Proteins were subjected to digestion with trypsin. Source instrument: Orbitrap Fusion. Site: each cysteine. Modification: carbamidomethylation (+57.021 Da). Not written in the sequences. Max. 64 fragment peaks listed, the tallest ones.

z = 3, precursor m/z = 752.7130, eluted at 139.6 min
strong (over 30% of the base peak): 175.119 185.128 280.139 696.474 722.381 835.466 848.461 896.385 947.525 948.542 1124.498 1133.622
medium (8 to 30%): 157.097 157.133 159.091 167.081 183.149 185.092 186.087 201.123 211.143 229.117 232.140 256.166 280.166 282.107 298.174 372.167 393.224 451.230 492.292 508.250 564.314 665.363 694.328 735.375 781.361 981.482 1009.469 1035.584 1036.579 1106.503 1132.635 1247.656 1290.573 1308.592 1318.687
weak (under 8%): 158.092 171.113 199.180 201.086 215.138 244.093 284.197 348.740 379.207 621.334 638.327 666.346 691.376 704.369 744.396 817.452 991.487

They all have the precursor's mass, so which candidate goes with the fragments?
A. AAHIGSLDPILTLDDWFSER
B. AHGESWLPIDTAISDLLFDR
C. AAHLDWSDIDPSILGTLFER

(C)

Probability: 99%
Peak annotations: {"175.119": "y1", "451.230": "y3", "564.314": "y4", "665.363": "y5", "722.381": "y6", "835.466": "y7", "948.542": "y8", "1035.584": "y9", "1132.635": "y10", "1247.656": "y11", "280.139": "b3", "393.224": "b4", "508.250": "b5", "694.328": "b6", "781.361": "b7", "896.385": "b8", "1009.469": "b9", "1124.498": "b10", "1308.592": "b12", "158.092": "y1-NH3", "704.369": "y6-H2O", "817.452": "y7-H2O", "1290.573": "b12-H2O", "981.482": "a9", "157.097": "int. PS-CO", "167.081": "int. PS-H2O", "171.113": "int. LG", "185.092": "int. PS", "201.123": "int. SI", "215.138": "int. TL", "229.117": "int. LD", "280.166": "int. PSI-H2O", "284.197": "int. ILG", "298.174": "int. PSI", "159.091": "imm W", "1036.579": "y9 13C"}
Further peaks fit a co-eluting peptide: LAANWVINELFGR [z=2] - b2 185.128, y2 232.140, b3 256.166, y3 379.207, y4 492.292, y5 621.334, y6 735.375, y7 848.461, y8 947.525, y11 1318.687